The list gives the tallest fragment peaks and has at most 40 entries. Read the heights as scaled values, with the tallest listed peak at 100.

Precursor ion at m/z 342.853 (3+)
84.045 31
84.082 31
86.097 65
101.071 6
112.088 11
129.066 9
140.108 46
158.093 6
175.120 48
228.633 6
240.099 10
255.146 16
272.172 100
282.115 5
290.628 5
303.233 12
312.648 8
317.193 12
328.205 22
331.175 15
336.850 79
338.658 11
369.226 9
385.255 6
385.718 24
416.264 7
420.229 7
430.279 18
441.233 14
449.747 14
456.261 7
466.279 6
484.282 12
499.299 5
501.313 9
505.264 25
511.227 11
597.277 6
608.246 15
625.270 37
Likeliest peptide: QQDRNIPR [almost certain, 99%]
Elemental formula: C41H71N17O14
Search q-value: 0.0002
Neutral mass: 1025.537 Da
Ions assigned:
272.17 y2
336.85 prec-H2O(3+)
86.10 L/I immonium
175.12 y1
625.27 b5-NH3
84.05 Q-NH3 immonium
385.72 y6(2+)
328.21 y5(2+)
255.15 y2-NH3
449.75 y7(2+)
441.23 y7-NH3(2+)
112.09 R-NH3 immonium
511.23 b4-NH3
240.10 b2-NH3
312.65 b5-H2O(2+)
158.09 y1-NH3
101.07 a1
385.26 y3
499.30 y4

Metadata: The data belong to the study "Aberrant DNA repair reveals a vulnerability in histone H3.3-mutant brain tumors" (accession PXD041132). The sample was sourced from Homo sapiens. Digestion protease: trypsin. Measured on Q Exactive HF (HCD).